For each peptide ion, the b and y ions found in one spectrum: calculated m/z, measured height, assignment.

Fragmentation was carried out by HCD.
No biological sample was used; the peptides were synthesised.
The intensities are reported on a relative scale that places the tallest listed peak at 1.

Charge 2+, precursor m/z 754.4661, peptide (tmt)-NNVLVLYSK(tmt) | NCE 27
344.213, 0.33 b1+;
376.276, 0.40 y1+;
458.256, 0.47 b2+;
463.308, 0.53 y2+;
557.324, 0.87 b3+;
626.371, 0.80 y3+;
670.409, 1.00 b4+;
739.455, 1.00 y4+;
769.477, 0.93 b5+;
838.524, 0.67 y5+;
882.561, 0.60 b6+;
951.608, 0.73 y6+;
1045.624, 0.33 b7+;
1050.676, 0.13 y7+;
1132.656, 0.13 b8+;
1164.719, 0.13 y8+

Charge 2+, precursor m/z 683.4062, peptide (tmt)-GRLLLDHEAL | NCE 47
132.102, 0.06 y1+;
203.139, 0.03 y2+;
287.192, 0.02 b1+;
391.776, 0.07 b5++;
443.293, 0.05 b2+;
449.290, 1.00 b6++;
469.241, 0.02 y4+;
517.819, 0.08 b7++;
556.377, 0.03 b3+;
582.340, 0.02 b8++;
669.461, 0.06 b4+;
782.545, 0.03 b5+;
897.572, 0.10 b6+

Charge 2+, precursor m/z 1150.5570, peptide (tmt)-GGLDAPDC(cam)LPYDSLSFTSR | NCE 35
175.119, 0.12 y1+;
262.151, 0.04 y2+;
287.192, 0.06 b1+;
344.213, 0.09 b2+;
363.199, 0.03 y3+;
457.297, 0.08 b3+;
510.267, 0.03 y4+;
572.324, 1.00 b4+;
597.299, 0.04 y5+;
643.361, 0.24 b5+;
710.383, 0.02 y6+;
797.415, 0.45 y7+;
855.441, 0.18 b7+;
912.442, 0.03 y8+;
1015.472, 0.10 b8+;
1128.556, 0.12 b9+;
1172.558, 0.13 y10+;
1285.642, 0.03 y11+;
1445.673, 0.08 y12+;
1503.699, 0.03 b12+;
1657.753, 0.04 y14+;
1728.790, 0.05 y15+

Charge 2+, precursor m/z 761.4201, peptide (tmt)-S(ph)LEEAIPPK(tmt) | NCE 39
376.276, 0.68 y1+;
397.169, 0.09 b1+;
473.328, 0.36 y2+;
570.381, 1.00 y3+;
639.295, 0.03 b3+;
683.465, 0.05 y4+;
754.502, 0.01 y5+;
768.338, 0.08 b4+;
839.375, 0.07 b5+;
883.545, 0.01 y6+;
952.459, 0.02 b6+

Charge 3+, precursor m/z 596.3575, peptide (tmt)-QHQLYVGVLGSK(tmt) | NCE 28
248.147, 0.01 b2++;
312.177, 0.84 b3++;
317.210, 0.02 y4++;
358.229, 0.03 b1+;
368.719, 1.00 b4++;
376.276, 0.17 y1+;
450.250, 0.63 b5++;
463.308, 0.21 y2+;
495.288, 0.18 b2+;
499.785, 0.17 b6++;
520.329, 0.94 y3+;
528.295, 0.74 b7++;
577.830, 0.08 b8++;
623.346, 0.14 b3+;
633.413, 0.52 y4+;
706.398, 0.02 b11++;
732.482, 0.09 y5+;
736.430, 0.18 b4+;
789.503, 0.40 y6+;
888.572, 0.11 y7+;
899.494, 0.11 b5+;
998.562, 0.04 b6+;
1051.635, 0.05 y8+;
1055.583, 0.10 b7+;
1154.652, 0.05 b8+

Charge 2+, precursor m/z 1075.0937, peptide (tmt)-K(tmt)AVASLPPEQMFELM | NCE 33
150.058, 0.04 y1+;
263.142, 0.07 y2+;
539.253, 0.02 y4+;
563.373, 0.15 b7++;
587.428, 0.09 b1+;
658.465, 0.08 b2+;
676.421, 0.17 b9++;
740.450, 0.73 b10++;
757.534, 0.14 b3+;
805.971, 0.43 b11++;
828.571, 0.17 b4+;
879.505, 0.21 b12++;
915.603, 0.46 b5+;
944.026, 0.35 b13++;
1024.448, 0.02 y8+;
1028.687, 1.00 b6+;
1121.501, 0.36 y9+;
1125.740, 0.03 b7+;
1351.835, 0.06 b9+;
1479.894, 0.03 b10+

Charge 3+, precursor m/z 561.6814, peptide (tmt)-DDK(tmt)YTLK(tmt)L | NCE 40
132.102, 0.06 y1+;
345.197, 0.47 b1+;
409.245, 0.24 b3++;
460.224, 1.00 b2+;
489.360, 0.53 y2+;
490.776, 0.07 b4++;
541.300, 0.38 b5++;
597.842, 0.19 b6++;
602.444, 0.25 y3+;
612.410, 0.69 y6++;
669.924, 0.36 y7++;
703.492, 0.32 y4+;
866.555, 0.19 y5+;
1081.593, 0.07 b5+

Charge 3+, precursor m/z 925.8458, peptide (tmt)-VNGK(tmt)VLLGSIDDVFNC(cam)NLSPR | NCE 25
175.119, 0.04 y1+;
272.172, 0.22 y2+;
329.239, 0.11 b1+;
359.204, 0.23 y3+;
429.284, 0.06 b4++;
443.282, 0.04 b2+;
478.818, 0.17 b5++;
535.360, 0.42 b6++;
586.331, 0.04 y5+;
591.902, 0.69 b7++;
620.413, 0.22 b8++;
663.929, 0.32 b9++;
720.471, 0.53 b10++;
746.361, 0.05 y6+;
777.985, 0.80 b11++;
835.498, 1.00 b12++;
860.404, 0.23 y7+;
885.032, 0.54 b13++;
958.567, 0.28 b14++;
1007.473, 0.36 y8+;
1015.588, 0.13 b15++;
1095.603, 0.06 b16++;
1106.541, 0.42 y9+;
1152.625, 0.09 b17++;
1167.128, 0.03 y19++;
1182.797, 0.05 b7+;
1209.167, 0.27 b18++;
1221.568, 0.34 y10+;
1224.149, 0.15 y20++;
1252.683, 0.21 b19++;
1336.595, 0.29 y11+;
1449.679, 0.06 y12+;
1536.711, 0.04 y13+;
1593.733, 0.17 y14+;
1706.817, 0.06 y15+

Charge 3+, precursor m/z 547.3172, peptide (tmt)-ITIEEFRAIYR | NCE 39
175.119, 0.33 y1+;
338.182, 0.09 y2+;
339.706, 0.03 y5++;
343.254, 0.16 b1+;
413.240, 1.00 y6++;
444.302, 0.26 b2+;
451.266, 0.07 y3+;
477.761, 0.21 y7++;
522.303, 0.26 y4+;
542.283, 0.02 y8++;
557.386, 0.20 b3+;
559.824, 0.10 b7++;
595.343, 0.08 b8++;
598.825, 0.04 y9++;
649.349, 0.17 y10++;
651.885, 0.15 b9++;
678.405, 0.01 y5+;
686.429, 0.26 b4+;
733.416, 0.12 b10++;
815.471, 0.25 b5+;
962.540, 0.02 b6+